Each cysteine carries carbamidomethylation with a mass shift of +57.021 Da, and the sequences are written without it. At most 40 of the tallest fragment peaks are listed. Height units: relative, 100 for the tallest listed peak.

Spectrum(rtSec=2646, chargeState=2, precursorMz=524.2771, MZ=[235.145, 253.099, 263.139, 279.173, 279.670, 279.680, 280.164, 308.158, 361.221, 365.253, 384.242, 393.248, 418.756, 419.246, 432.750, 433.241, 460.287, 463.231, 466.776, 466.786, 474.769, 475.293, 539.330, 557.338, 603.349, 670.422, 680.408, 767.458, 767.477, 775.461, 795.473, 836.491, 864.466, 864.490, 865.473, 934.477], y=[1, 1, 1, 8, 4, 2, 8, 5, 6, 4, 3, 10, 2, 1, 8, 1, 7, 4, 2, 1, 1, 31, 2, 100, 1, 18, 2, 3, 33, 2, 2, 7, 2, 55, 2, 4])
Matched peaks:
279.173,y(5)^2
280.164,b(3)-H3PO4
361.221,y(3)
384.242,y(7)^2
393.248,b(4)-H3PO4
418.756,y(8)-H3PO4^2
460.287,y(4)
475.293,parent-H3PO4^2
539.330,y(5)-H2O
557.338,y(5)
670.422,y(6)
767.477,y(7)
836.491,y(8)-H3PO4
934.477,y(8)
Peptide matches:
1. LS[+79.9663]PLPVVSR, 99%
Elemental formula: C44H79N12O15P
Theoretical neutral mass: 1046.5525 Da
Explained intensity: 69%
Precursor neutral mass: 1046.540 Da

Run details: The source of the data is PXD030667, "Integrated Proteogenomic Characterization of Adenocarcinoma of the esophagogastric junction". The biological material was derived from Homo sapiens. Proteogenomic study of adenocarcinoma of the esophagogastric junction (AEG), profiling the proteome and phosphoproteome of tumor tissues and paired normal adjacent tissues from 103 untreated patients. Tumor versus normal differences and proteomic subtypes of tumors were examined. Proteins were digested with trypsin. Recorded on autoflex.